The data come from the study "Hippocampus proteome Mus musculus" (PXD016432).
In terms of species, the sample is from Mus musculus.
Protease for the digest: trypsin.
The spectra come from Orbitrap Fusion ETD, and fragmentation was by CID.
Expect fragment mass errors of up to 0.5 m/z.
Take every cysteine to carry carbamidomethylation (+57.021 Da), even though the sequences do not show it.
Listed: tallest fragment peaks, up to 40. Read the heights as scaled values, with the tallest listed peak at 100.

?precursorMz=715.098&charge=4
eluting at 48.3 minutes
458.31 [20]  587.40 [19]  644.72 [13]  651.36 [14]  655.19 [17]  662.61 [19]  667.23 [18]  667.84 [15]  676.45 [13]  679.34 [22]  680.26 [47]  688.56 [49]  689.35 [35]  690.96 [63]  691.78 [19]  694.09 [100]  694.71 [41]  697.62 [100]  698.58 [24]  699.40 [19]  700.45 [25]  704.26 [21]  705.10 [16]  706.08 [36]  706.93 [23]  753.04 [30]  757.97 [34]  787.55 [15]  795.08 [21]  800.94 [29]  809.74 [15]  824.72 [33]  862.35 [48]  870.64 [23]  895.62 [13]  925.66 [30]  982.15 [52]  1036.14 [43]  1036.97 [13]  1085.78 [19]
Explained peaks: {"y(4)": 458.31, "y(5) +E": 587.40, "y(6) +T": 688.56, "y(7) +V": 787.55, "y(12) 2+": 697.62, "b(14) 2+": 870.64, "b(17) 2+ +PYA": 1036.14, "b(18) 2+ +V": 1085.78, "b(19) 3+ +T": 757.97, "b(20) 3+ +E": 800.94, "b(22) 3+ +AI": 862.35, "b(5)-NH3": 651.36}
Plausible peptides:
- (carb)-KGYFEDRRPSANCDPYAVTEAIVR: speculative
Measured neutral mass: 2856.363 Da